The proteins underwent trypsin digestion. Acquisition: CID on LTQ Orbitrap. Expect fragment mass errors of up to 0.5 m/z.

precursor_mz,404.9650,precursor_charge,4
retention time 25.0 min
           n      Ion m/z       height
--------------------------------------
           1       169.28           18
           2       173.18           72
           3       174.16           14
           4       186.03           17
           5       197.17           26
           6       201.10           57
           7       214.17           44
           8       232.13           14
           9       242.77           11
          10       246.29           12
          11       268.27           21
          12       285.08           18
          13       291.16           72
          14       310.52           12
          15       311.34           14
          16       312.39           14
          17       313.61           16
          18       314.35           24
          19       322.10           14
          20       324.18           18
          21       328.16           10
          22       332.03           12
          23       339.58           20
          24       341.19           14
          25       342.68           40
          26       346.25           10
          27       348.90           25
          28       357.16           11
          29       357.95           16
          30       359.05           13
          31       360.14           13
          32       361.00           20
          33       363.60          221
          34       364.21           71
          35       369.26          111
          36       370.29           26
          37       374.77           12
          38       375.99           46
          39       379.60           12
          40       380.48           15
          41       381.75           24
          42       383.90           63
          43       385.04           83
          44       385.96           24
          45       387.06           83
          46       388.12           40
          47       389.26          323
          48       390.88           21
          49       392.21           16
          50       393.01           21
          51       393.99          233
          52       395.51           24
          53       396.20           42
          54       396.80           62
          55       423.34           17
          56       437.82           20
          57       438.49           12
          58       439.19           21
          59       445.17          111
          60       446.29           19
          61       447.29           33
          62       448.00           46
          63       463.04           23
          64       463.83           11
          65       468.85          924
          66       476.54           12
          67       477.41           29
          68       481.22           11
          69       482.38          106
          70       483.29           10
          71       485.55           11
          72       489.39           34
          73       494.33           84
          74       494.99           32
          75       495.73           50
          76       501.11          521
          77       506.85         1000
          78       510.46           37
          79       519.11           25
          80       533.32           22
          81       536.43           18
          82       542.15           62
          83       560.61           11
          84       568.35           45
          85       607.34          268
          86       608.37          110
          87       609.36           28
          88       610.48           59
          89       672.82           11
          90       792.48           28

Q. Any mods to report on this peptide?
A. Yes - oxidation on M10.

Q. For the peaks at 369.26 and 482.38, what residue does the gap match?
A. gap=113.12; residue=leucine or isoleucine (L/I); residue mass=113.08

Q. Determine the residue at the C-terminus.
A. R (arginine).

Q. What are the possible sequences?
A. VNALHELNPM(ox)LGHR
Conf.: 99%
Other contenders: none

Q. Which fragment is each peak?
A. 214.17 b2, 363.60 y6++, 369.26 y3, 370.29 y3 iso1, 389.26 b7++, 445.17 y11+++, 468.85 y12+++, 477.41 y8++, 482.38 y4, 483.29 y4 iso1, 506.85 y13+++, 568.35 b10++, 610.48 y10++

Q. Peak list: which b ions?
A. b2, b7 and b10.

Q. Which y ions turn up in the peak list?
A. y3, y4, y6, y8, y10, y11, y12 and y13.

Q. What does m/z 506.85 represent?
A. The signal at m/z 506.85 is annotated y13+++: the last 13 residues (NALHELNPMLGHR), charge 3+.

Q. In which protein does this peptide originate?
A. Pyruvate, phosphate dikinase (Tb11.02.4150, Q385E1), residues 678 to 691.